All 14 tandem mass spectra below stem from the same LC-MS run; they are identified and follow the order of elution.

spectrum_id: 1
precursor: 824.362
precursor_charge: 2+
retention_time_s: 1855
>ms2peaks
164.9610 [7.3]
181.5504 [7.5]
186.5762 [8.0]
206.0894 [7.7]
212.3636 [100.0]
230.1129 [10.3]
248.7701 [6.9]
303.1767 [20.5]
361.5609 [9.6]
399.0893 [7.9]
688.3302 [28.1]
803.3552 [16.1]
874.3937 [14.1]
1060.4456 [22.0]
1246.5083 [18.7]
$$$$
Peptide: AASATGEDAADGAAADQR, very likely
Backbone bonds with an ion: 7 of 17; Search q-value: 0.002; Precursor neutral mass: 1646.709 Da
Peaks accounted for: 230.11 -> b3; 303.18 -> y2; 688.33 -> y7; 803.36 -> y8; 874.39 -> y9; 1060.45 -> y11; 1246.51 -> y13

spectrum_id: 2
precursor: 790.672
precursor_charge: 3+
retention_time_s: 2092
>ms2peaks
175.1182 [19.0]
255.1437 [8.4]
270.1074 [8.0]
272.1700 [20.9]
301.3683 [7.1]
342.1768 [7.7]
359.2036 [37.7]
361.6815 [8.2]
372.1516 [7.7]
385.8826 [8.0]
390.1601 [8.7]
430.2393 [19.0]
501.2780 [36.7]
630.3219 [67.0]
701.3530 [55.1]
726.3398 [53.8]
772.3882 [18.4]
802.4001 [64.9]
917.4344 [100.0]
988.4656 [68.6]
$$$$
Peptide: GSSGTSGSSGSSGSGGGGAADTAEAASPR, very likely
Backbone bonds with an ion: 11 of 28; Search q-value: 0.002; Precursor neutral mass: 2368.994 Da
Peaks accounted for: 175.12 -> y1; 255.14 -> y2-NH3; 272.17 -> y2; 342.18 -> y3-NH3; 359.20 -> y3; 372.15 -> b5-H2O; 390.16 -> b5; 430.24 -> y4; 501.28 -> y5; 630.32 -> y6; 701.35 -> y7; 802.40 -> y8; 917.43 -> y9; 988.47 -> y10

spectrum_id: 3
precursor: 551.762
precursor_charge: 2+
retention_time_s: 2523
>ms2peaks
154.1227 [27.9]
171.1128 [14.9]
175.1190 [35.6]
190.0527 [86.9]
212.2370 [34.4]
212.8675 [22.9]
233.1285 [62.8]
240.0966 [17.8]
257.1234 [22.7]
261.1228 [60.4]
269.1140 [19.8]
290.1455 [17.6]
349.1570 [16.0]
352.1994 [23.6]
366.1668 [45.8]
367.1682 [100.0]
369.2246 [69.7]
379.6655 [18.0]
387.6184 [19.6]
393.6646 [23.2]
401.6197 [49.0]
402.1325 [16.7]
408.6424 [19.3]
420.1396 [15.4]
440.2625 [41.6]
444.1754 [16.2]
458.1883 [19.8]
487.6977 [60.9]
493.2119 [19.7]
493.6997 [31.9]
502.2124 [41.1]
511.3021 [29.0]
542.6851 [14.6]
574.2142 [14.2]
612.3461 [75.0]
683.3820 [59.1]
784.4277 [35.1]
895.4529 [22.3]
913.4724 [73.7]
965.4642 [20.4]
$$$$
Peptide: (ac)-M(ox)ETATAAPPR, near certain
Backbone bonds with an ion: 8 of 9; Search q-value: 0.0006; Precursor neutral mass: 1101.509 Da
Peaks accounted for: 175.12 -> y1; 190.05 -> b1; 352.20 -> y3-NH3; 369.22 -> y3; 402.13 -> b3-H2O; 420.14 -> b3; 440.26 -> y4; 511.30 -> y5; 574.21 -> b5-H2O; 612.35 -> y6; 683.38 -> y7; 784.43 -> y8; 895.45 -> y9-H2O; 913.47 -> y9

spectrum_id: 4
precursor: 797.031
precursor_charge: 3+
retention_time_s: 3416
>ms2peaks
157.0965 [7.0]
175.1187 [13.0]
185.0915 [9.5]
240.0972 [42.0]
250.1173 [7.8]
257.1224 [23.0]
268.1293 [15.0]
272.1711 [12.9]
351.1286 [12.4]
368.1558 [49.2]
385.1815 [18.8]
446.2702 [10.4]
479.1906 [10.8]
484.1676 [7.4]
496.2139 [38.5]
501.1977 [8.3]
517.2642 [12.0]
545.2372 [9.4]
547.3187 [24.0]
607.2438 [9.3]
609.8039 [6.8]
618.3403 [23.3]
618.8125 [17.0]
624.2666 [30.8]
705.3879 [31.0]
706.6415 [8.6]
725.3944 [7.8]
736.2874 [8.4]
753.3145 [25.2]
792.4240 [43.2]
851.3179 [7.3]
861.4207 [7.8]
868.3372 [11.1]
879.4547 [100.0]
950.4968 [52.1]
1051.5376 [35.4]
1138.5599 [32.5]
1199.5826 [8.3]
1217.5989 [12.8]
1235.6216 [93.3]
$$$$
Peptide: (pyro)-QQQQQEDAGGTPSTASSSATATVR, near certain
Backbone bonds with an ion: 16 of 23; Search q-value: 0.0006; Precursor neutral mass: 2388.071 Da
Peaks accounted for: 157.10 -> internal-PS-CO; 175.12 -> y1; 185.09 -> internal-PS; 240.10 -> b2; 257.12 -> internal-QQ; 351.13 -> b3-NH3; 368.16 -> b3; 385.18 -> internal-QQQ; 446.27 -> y4; 479.19 -> b4-NH3; 496.21 -> b4; 517.26 -> y11-H2O++; 547.32 -> y5; 607.24 -> b5-NH3; 609.80 -> y13-NH3++; 624.27 -> b5; 705.39 -> y7; 736.29 -> b6-NH3; 753.31 -> b6; 792.42 -> y8; 851.32 -> b7-NH3; 868.34 -> b7; 879.45 -> y9; 950.50 -> y10; 1051.54 -> y11; 1138.56 -> y12; 1217.60 -> y13-H2O; 1235.62 -> y13

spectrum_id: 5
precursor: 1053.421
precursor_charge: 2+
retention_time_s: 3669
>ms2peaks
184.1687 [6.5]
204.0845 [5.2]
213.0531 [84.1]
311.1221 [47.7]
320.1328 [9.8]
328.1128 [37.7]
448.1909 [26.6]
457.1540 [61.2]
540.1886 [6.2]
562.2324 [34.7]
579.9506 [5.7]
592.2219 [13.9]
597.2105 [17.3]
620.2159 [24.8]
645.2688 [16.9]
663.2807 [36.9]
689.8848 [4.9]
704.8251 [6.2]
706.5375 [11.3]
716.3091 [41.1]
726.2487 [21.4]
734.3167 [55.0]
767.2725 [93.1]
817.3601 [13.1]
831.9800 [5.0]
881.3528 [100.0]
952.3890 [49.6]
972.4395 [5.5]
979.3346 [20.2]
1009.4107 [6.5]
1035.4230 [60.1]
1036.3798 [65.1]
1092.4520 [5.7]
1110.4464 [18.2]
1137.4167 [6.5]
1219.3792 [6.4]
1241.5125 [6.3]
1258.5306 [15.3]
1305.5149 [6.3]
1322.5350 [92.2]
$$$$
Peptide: QAHQNTAM(ox)ATGPDPDDEYE, very likely
Backbone bonds with an ion: 5 of 18; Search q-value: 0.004; Precursor neutral mass: 2104.827 Da
Peaks accounted for: 311.12 -> y2; 320.13 -> b3-NH3; 328.11 -> internal-DPD; 448.19 -> b4-NH3; 457.15 -> internal-PDDE; 540.19 -> internal-PDPDD; 562.23 -> b5-NH3; 620.22 -> internal-PDDEY; 663.28 -> b6-NH3; 734.32 -> b7-NH3; 767.27 -> y6; 881.35 -> b8-NH3; 952.39 -> b9-NH3; 979.33 -> y8; 1036.38 -> y9; 1110.45 -> b11-NH3; 1137.42 -> y10; 1322.54 -> b13-NH3

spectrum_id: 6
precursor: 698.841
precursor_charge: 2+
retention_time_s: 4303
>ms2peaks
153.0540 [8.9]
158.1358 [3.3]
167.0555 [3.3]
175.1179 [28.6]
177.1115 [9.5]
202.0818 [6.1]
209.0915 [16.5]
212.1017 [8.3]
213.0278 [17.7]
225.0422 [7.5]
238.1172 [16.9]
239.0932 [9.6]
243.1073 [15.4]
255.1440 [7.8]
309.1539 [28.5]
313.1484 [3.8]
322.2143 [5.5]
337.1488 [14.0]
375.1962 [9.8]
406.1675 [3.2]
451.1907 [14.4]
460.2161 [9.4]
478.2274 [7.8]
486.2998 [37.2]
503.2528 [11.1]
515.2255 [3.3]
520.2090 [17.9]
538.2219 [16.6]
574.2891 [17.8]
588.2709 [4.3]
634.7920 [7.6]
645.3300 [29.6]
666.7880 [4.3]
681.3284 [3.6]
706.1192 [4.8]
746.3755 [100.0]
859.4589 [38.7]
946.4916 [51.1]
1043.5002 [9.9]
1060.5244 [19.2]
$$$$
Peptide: (pyro)-QPGANSITAAQAER, near certain
Backbone bonds with an ion: 10 of 13; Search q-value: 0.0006; Precursor neutral mass: 1395.667 Da
Peaks accounted for: 175.12 -> y1; 202.08 -> internal-NS; 209.09 -> b2; 238.12 -> a3; 243.11 -> internal-GAN; 309.15 -> a4; 337.15 -> b4; 375.20 -> y3; 451.19 -> b5; 503.25 -> y4; 520.21 -> b6-H2O; 538.22 -> b6; 574.29 -> y5; 645.33 -> y6; 746.38 -> y7; 859.46 -> y8; 946.49 -> y9; 1043.50 -> y10-NH3; 1060.52 -> y10

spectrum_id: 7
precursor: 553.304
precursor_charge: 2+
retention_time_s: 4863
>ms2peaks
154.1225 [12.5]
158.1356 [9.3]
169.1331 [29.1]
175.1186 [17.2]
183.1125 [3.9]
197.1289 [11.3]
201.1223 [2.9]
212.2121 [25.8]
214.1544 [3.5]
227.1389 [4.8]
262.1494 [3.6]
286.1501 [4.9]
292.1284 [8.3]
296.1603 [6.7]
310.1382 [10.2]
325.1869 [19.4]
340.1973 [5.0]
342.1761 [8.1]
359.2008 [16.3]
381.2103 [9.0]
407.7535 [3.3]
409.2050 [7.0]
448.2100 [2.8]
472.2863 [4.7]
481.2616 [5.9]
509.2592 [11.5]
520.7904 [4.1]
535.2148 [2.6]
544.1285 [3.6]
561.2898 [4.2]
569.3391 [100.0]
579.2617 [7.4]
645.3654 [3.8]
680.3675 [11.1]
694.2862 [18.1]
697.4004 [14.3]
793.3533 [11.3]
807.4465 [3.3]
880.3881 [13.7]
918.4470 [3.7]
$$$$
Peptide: (pyro)-QTPVQPLPSR, near certain
Backbone bonds with an ion: 7 of 9; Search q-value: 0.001; Precursor neutral mass: 1104.593 Da
Peaks accounted for: 169.13 -> internal-PV-CO; 175.12 -> y1; 197.13 -> internal-PV; 262.15 -> y2; 292.13 -> b3-H2O; 310.14 -> b3; 325.19 -> internal-PVQ; 340.20 -> y6-H2O++; 342.18 -> y3-NH3; 359.20 -> y3; 381.21 -> a4; 409.21 -> b4; 472.29 -> y4; 569.34 -> y5; 680.37 -> y6-NH3; 697.40 -> y6

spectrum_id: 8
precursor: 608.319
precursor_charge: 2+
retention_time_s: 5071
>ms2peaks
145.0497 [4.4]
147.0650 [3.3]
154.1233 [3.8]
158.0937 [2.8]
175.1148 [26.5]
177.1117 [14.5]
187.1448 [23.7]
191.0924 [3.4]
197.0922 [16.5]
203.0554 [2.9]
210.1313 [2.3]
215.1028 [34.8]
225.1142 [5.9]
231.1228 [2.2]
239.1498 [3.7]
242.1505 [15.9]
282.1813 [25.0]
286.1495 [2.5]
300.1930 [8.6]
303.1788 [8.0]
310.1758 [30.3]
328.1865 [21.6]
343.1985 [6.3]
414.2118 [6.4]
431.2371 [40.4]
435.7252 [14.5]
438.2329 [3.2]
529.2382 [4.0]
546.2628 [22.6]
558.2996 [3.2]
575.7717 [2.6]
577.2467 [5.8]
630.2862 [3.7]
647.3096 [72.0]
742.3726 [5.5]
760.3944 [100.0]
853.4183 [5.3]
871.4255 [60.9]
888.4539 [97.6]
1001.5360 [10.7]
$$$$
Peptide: (ac)-ATIQLTDQQR, near certain
Backbone bonds with an ion: 7 of 9; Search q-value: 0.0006; Precursor neutral mass: 1214.623 Da
Peaks accounted for: 158.09 -> y1-NH3; 197.09 -> b2-H2O; 215.10 -> b2; 242.15 -> internal-IQ; 286.15 -> y2-NH3; 300.19 -> a3; 303.18 -> y2; 310.18 -> b3-H2O; 328.19 -> b3; 343.20 -> internal-TIQ; 414.21 -> y3-NH3; 431.24 -> y3; 435.73 -> y7-H2O++; 438.23 -> b4-H2O; 529.24 -> y4-NH3; 546.26 -> y4; 630.29 -> y5-NH3; 647.31 -> y5; 760.39 -> y6; 871.43 -> y7-NH3; 888.45 -> y7; 1001.54 -> y8

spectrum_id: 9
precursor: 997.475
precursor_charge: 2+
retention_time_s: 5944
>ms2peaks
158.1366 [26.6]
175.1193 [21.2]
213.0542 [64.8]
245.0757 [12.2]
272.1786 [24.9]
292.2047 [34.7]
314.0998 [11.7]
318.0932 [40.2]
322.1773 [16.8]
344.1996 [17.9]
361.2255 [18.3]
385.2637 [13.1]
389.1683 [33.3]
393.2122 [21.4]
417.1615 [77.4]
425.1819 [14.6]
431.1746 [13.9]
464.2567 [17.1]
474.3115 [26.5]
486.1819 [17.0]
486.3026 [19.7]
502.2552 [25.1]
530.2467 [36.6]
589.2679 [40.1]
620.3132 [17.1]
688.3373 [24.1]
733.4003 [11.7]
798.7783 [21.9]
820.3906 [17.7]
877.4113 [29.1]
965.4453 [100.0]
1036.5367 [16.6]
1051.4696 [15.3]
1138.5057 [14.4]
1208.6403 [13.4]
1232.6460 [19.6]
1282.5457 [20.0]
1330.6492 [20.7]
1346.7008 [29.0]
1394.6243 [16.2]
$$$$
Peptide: (ac)-SDSATGSGGPVTQGYTPLTR, very likely
Backbone bonds with an ion: 6 of 19; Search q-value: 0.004; Precursor neutral mass: 1992.935 Da
Peaks accounted for: 175.12 -> y1; 245.08 -> b2; 314.10 -> b3-H2O; 486.18 -> b5-H2O; 486.30 -> y4; 1036.54 -> y9; 1232.65 -> y11; 1346.70 -> y13

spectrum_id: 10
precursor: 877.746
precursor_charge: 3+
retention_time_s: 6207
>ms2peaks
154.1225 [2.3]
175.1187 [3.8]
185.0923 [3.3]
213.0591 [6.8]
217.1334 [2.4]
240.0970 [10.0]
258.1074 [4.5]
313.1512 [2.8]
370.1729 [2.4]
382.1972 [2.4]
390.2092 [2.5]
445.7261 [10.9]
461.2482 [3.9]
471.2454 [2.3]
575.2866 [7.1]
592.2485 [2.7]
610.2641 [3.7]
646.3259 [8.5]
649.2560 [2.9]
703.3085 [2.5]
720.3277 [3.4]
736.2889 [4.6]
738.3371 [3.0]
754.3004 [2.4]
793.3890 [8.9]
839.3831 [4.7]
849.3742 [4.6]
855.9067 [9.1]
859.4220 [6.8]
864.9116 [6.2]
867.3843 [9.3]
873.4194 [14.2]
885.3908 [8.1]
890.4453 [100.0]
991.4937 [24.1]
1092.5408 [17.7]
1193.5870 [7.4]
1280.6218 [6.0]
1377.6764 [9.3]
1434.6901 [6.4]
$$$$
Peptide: EQEGPSGSLPTNGPSTTTPFANATNR, near certain
Backbone bonds with an ion: 15 of 25; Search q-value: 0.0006; Precursor neutral mass: 2630.216 Da
Peaks accounted for: 175.12 -> y1; 185.09 -> internal-PS; 240.10 -> b2-H2O; 258.11 -> b2; 313.15 -> internal-PTN; 370.17 -> internal-PTNG; 390.21 -> y3; 445.73 -> y8++; 461.25 -> y4; 575.29 -> y5; 646.33 -> y6; 754.30 -> b8-H2O; 793.39 -> y7; 864.91 -> y17-H2O++; 867.38 -> b9-H2O; 873.42 -> y8-NH3; 885.39 -> b9; 890.45 -> y8; 991.49 -> y9; 1092.54 -> y10; 1193.59 -> y11; 1280.62 -> y12; 1377.68 -> y13; 1434.69 -> y14

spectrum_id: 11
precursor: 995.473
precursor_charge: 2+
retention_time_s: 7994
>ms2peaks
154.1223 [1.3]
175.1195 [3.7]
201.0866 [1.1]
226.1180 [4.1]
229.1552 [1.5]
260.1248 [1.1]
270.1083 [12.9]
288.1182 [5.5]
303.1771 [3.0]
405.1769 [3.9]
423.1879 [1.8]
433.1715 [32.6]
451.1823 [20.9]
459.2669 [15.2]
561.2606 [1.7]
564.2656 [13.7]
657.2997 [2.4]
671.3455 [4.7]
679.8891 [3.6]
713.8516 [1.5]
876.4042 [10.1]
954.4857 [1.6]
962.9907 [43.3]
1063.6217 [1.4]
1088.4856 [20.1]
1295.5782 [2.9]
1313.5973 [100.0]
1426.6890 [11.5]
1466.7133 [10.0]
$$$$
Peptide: (ac)-SASYLLPQPDSVEEEGAR, near certain
Backbone bonds with an ion: 10 of 17; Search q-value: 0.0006; Precursor neutral mass: 1988.931 Da
Peaks accounted for: 175.12 -> y1; 201.09 -> b2; 226.12 -> internal-PQ; 260.12 -> a3; 270.11 -> b3-H2O; 288.12 -> b3; 303.18 -> y3; 423.19 -> a4; 433.17 -> b4-H2O; 451.18 -> b4; 561.26 -> y5; 564.27 -> b5; 657.30 -> y12++; 876.40 -> y8; 1088.49 -> y10; 1295.58 -> y12-H2O; 1313.60 -> y12; 1426.69 -> y13

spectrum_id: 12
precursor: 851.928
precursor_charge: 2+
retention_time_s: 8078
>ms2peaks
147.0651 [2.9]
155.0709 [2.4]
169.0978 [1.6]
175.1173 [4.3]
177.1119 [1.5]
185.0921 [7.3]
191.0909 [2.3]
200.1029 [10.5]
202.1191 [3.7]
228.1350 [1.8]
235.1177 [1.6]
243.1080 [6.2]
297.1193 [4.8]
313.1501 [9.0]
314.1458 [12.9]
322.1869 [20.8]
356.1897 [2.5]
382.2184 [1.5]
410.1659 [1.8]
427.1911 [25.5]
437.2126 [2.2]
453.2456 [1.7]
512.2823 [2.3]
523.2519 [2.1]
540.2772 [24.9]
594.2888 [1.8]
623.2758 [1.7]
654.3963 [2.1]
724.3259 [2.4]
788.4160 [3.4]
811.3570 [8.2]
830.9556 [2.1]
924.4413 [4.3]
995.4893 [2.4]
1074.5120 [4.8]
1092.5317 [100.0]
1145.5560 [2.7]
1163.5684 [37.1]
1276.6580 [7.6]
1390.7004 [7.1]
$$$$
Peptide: (ac)-AAQNLAPALSTGEDFR, near certain
Backbone bonds with an ion: 12 of 15; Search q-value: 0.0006; Precursor neutral mass: 1701.841 Da
Peaks accounted for: 169.10 -> internal-AP; 175.12 -> y1; 185.09 -> b2; 200.10 -> internal-AQ; 228.14 -> internal-NL; 243.11 -> internal-QN; 313.15 -> b3; 314.15 -> internal-AQN; 322.19 -> y2; 356.19 -> internal-QNL; 410.17 -> b4-NH3; 427.19 -> b4; 437.21 -> y3; 512.28 -> a5; 523.25 -> b5-NH3; 540.28 -> b5; 594.29 -> b6-NH3; 623.28 -> y5; 724.33 -> y6; 811.36 -> y7; 924.44 -> y8; 1074.51 -> y10-H2O; 1092.53 -> y10; 1145.56 -> y11-H2O; 1163.57 -> y11; 1276.66 -> y12; 1390.70 -> y13

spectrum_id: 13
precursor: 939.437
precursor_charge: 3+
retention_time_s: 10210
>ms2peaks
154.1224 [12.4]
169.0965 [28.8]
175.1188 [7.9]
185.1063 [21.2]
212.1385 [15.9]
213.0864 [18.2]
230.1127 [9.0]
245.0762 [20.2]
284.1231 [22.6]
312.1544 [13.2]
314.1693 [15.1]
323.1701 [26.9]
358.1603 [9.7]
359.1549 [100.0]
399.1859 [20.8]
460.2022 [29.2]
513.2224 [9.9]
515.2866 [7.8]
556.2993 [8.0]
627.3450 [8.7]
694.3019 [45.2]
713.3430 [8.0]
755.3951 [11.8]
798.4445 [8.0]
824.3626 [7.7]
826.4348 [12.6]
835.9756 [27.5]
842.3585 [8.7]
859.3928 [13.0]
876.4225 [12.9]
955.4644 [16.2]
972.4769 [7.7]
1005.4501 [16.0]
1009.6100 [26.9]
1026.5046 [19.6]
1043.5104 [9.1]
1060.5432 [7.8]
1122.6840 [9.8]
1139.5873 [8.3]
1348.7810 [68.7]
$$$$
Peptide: LAELEAQAEALDELDEAPDVPSVDNY, very likely
Backbone bonds with an ion: 10 of 25; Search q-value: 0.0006; Precursor neutral mass: 2815.289 Da
Peaks accounted for: 284.12 -> internal-APD; 312.15 -> internal-PDV; 314.17 -> b3; 358.16 -> internal-LDE; 399.19 -> internal-DVPS; 556.30 -> b5; 627.35 -> b6; 694.30 -> y6; 755.40 -> b7; 826.43 -> b8; 955.46 -> b9; 1005.45 -> y9; 1026.50 -> b10; 1139.59 -> b11

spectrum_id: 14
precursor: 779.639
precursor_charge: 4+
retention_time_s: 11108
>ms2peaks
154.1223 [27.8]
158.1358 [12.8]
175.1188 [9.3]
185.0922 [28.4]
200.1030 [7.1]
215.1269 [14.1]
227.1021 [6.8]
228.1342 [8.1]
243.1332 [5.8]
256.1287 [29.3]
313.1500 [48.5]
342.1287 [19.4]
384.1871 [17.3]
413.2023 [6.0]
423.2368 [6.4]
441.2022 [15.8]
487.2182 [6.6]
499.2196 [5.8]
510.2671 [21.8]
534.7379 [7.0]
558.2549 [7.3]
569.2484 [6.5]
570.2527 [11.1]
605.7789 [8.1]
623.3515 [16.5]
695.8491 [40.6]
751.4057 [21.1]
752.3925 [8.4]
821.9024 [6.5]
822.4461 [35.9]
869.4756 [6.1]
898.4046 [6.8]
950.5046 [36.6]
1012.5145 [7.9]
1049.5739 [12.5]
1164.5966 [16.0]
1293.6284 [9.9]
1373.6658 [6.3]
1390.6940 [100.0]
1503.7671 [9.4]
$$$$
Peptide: (ac)-AAAGAGTSGSGAGGAAAAALELPEDVQAQLSTFR, near certain
Backbone bonds with an ion: 16 of 33; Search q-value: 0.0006; Precursor neutral mass: 3114.527 Da
Peaks accounted for: 175.12 -> y1; 185.09 -> b2; 200.10 -> internal-QA; 227.10 -> internal-PE; 228.13 -> a3; 243.13 -> internal-LE; 256.13 -> b3; 313.15 -> b4; 342.13 -> internal-PED; 384.19 -> b5; 423.24 -> y3; 510.27 -> y4; 623.35 -> y5; 695.85 -> y12++; 751.41 -> y6; 752.39 -> y13++; 822.45 -> y7; 950.50 -> y8; 1049.57 -> y9; 1164.60 -> y10; 1293.63 -> y11; 1373.67 -> y12-NH3; 1390.69 -> y12; 1503.77 -> y13

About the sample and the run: Sample source (organism): Chlamydomonas reinhardtii. Proteins were subjected to digestion with trypsin. Data acquired on Q Exactive HF.